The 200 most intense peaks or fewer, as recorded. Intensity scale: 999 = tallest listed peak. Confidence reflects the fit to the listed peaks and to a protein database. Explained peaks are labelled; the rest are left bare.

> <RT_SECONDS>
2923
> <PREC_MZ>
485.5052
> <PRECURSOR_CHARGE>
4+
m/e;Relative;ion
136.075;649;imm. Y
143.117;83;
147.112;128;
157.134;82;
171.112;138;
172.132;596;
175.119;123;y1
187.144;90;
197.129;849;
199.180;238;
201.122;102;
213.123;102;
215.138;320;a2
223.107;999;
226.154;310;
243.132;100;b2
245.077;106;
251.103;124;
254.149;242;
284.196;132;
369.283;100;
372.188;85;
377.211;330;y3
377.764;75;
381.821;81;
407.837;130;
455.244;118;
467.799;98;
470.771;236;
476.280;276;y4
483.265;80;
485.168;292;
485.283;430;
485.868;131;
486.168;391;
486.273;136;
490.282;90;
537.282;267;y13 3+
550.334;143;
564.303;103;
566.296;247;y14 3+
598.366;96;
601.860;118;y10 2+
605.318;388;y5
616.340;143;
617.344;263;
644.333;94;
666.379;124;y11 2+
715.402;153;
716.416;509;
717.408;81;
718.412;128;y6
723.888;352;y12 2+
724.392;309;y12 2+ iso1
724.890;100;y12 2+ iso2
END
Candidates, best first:
  ELSYDELKDKLEVTTR [99%]
Calculated mass: 1937.9946 Da | Mass error: -1.5 ppm | Matched intensity: 31% | Backbone bonds with an ion: 10 of 15 | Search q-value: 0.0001 | From protein: Uncharacterized protein YKL023W (YKL023W, P36103) | Taxon: Saccharomyces cerevisiae | Residues whose order the peaks leave open: E1-L2, L7-K10

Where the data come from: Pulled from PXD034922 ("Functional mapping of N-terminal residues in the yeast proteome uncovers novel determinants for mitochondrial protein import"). Derived from Saccharomyces cerevisiae. IgG affinity purification of protein A-tagged NAT subunits with ribosomes; overnight trypsin digestion; nanoLC C18 50 cm column, 98 min gradient; Q Exactive Plus, positive mode, Top20 data-dependent HCD. Conditions of this sample: strain: BY4741; material: cells; genotype: NAT3-protein A tagged; treatment: bait Nat3p (NatB); extract: IgG affinity purification of translating ribosomes (sel-TRAP). The digestion used trypsin. Fragmentation was carried out by HCD.